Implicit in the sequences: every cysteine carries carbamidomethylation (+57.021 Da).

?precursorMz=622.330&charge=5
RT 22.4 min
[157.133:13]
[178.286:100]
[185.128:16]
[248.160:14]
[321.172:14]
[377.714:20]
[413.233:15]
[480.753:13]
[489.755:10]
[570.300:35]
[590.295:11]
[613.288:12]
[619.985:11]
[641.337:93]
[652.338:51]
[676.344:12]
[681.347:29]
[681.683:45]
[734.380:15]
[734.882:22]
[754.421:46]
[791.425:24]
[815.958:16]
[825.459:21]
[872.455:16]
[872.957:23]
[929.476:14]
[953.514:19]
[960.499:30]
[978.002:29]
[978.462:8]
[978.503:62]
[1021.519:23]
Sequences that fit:
- RLDNAALAAGISPNYINAHGKPQSISAETK - fairly confident, 90%
Modified residues: none
Molecular formula: C134H219N41O44
Calculated mass: 3106.6160 Da
Share of listed intensity explained: 78%
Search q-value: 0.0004
Protein match: 4-alpha-glucanotransferase (malQ, P15977)
Neutral mass: 3106.614 Da
What each peak is: 641.337 = b6; 978.503 = y18(2+) M+1; 652.338 = y18(3+); 754.421 = b7; 681.683 = y19(3+) M+1; 570.300 = b5; 960.499 = y9; 681.347 = y19(3+); 978.002 = y18(2+); 872.957 = y16(2+) M+1; 1021.519 = y19(2+); 734.882 = y14(2+) M+1; 825.459 = b8; 377.714 = b7(2+); 953.514 = b10; 185.128 = internal AL; 872.455 = y16(2+); 413.233 = b8(2+); 734.380 = y14(2+); 321.172 = b6(2+); 248.160 = y2; 929.476 = y17(2+); 157.133 = internal AL-28; 480.753 = y9(2+); 619.985 = y17(3+)

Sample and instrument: The sample analysed here came from Escherichia coli. The study develops and validates false-discovery-rate estimation for protein-protein interactions identified by crosslinking mass spectrometry in E. coli. In this dataset, complexes affinity-purified from E. coli K12 strains with endogenously SPA-tagged RpoB, NusG or YacL were crosslinked with the photoactivatable crosslinker sulfo-SDA. Crosslinked peptides were separated by size exclusion and acquired per fraction in duplicate injections to map the binding site of YacL on RNA polymerase. Conditions of this sample: run type: fraction series; strain: K12; material: affinity pull-down eluate from cell lysate; genotype: SPA-tagged nusG; treatment: anti-FLAG pull-down, bait NusG; extract: sulfo-SDA crosslinked tryptic peptides, peptide size exclusion fraction; fraction: SEC fraction 06. Protein digestion was performed with trypsin. Acquisition instrument: Orbitrap Fusion Lumos.